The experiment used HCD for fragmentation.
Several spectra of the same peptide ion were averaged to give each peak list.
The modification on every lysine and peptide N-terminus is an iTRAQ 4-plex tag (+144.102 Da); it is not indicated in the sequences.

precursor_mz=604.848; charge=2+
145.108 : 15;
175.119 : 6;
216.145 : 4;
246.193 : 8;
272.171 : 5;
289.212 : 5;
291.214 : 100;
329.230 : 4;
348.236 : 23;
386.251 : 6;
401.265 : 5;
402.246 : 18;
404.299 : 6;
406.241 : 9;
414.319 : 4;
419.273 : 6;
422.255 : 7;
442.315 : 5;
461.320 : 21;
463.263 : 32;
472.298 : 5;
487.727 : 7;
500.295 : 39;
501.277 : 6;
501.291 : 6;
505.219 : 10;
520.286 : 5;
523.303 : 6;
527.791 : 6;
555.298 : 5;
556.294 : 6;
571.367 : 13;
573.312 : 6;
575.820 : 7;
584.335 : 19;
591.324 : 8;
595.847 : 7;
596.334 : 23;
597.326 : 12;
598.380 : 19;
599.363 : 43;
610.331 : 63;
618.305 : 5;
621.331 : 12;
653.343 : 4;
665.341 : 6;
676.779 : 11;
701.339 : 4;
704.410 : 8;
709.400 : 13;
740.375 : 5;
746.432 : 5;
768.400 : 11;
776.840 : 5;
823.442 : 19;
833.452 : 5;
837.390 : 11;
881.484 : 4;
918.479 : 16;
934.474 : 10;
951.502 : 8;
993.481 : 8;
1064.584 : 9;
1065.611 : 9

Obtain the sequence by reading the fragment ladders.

The precursor m/z of 604.848 at charge 2+ translates to a neutral mass of 1207.681 Da.

y series, C-terminal residue first, counted from water plus a proton (19.018):
y1 291.214: +272.196 = K(+144.10)
y2 406.241: +115.027 = D
y3 463.263: +57.022 = G
y4 610.331: +147.068 = F
y5 709.400: +99.069 = V
y6 823.442: +114.042 = N
y7 951.502: +128.060 = Q
Beyond the last y ion, up to the whole peptide (MH+): 257.19 = L/I with the terminal +144.10

b series, N-terminal end first, starting from the mass of a proton (1.007):
b2 386.251: +385.244 = maybe L/I + Q, after taking off the terminal +144.10; order not shown
b3 500.295: +114.044 = N
b4 599.363: +99.068 = V
b5 746.432: +147.069 = F
b7 918.479: +172.047 = maybe D + G; order not shown
Subtracting water and the last b ion from MH+: 272.20 = K(+144.10)

Peptide match LQNVFGDK; calc. mass 1207.680 Da. The steps do not tell L from I, so the letters chosen there are not shown by the ladders.

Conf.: secure, 99%
Peak identities: cleaved tag (145.108), y(1) (291.214), b(2) (386.251), y(2) (406.241), y(3) (463.263), a(3) (472.298), b(3) (500.295), b(3) isotope (501.291), a(4) (571.367), precursor-H2O(2+) (595.847), precursor-NH3(2+) (596.334), b(4) (599.363), y(4) (610.331), y(5) (709.400), b(5) (746.432), y(6) (823.442), b(7) (918.479), y(7)-NH3 (934.474), y(7) (951.502)